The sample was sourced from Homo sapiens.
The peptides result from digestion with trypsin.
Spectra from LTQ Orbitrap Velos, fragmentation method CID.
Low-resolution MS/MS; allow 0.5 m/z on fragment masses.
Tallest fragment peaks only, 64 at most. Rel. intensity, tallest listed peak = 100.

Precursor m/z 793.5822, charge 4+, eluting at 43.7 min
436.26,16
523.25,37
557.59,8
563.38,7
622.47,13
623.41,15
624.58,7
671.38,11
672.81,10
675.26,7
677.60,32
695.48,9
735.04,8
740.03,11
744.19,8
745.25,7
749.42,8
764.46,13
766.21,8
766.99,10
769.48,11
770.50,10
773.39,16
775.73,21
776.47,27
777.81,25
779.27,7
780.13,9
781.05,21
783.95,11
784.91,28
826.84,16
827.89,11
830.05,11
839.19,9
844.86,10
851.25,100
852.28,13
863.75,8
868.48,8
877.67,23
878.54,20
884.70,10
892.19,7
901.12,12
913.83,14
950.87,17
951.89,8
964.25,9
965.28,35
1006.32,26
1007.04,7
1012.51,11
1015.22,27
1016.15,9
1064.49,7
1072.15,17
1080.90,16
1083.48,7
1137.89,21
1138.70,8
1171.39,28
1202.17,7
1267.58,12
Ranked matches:
#1 GHNDGEDSLTHTDVSSFQTMDQM[Oxidation]VSNM[Oxidation]R, probability 90%
Elemental formula: C125H195N39O52S3 | Matched intensity: 20% | Cleavages seen: 9 of 27 | Protein's organism: Homo sapiens | Measured neutral mass: 3170.300 Da | Order taken from the database: G1-V14, F17-T19, N26-R28
Assigned peaks:
523.25	y4
1015.22	b19^2
1137.89	b21^2
1080.90	b20^2
826.84	b16^2
436.26	y3
622.47	y5
769.48	y6
740.03	b14^2
1012.51	y8
1202.17	b22^2
1064.49	y18-H2O^2